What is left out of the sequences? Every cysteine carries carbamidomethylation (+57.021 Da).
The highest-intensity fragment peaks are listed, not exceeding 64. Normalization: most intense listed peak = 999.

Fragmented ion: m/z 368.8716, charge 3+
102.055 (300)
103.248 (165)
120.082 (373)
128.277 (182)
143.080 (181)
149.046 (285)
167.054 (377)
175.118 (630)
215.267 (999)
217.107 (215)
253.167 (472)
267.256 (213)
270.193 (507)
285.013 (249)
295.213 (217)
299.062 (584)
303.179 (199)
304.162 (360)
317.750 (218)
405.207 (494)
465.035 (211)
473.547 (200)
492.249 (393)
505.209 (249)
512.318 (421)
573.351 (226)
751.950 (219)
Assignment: LRLETSTER (very high)
Mods: none
Molecular formula: C45H81N15O17
Calculated monoisotopic mass: 1103.5935 Da
Error: -0.5 ppm
Intensity explained: 39%
Cleavages seen: 6 of 8
From protein: Transcription termination factor Rho (rho, P9WHF3)
Protein's organism: Mycobacterium tuberculosis
Measured neutral mass: 1103.593 Da
Order taken from the database: L1-R2, L3-E4
Matched peaks:
mz,ion
175.118,y1+
304.162,y2+
405.207,y3+
492.249,y4+
270.193,b2+
512.318,b4+
253.167,b2-NH3+
102.055,immonium E

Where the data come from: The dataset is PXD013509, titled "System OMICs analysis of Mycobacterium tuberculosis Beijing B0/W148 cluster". The sample under study is from Mycobacterium tuberculosis. Digestion: trypsin. Instrument: Q Exactive.